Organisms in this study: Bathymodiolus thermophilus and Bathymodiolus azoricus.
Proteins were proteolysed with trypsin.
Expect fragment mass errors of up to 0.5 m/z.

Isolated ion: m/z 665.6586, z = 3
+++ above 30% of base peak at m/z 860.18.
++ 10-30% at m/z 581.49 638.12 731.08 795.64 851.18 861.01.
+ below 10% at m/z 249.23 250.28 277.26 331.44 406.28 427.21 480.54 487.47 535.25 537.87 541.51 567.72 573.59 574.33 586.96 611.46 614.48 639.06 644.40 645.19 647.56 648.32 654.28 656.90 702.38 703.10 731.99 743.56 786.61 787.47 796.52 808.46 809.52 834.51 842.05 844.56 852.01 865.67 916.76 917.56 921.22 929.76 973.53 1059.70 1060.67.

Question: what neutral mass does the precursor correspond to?
(m/z − 1.00728) × 3 = 1993.954 Da.

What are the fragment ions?
y15^2 860.18, y14^2 795.64, y13^2 731.08, y11^2 638.12, y15-18^2 851.18, y10^2 581.49, a2 249.23, y16^2 916.76, b2 277.26, y14-18^2 786.61, b4 535.25, y7 844.56, y12^2 702.38, b3 406.28

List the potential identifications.
YLEEGELSDDEIKEGIR, probability 0.99

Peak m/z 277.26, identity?
Ion: b2. m/z: 277.26. Corresponds to the first 2 residues (YL), charge 1+.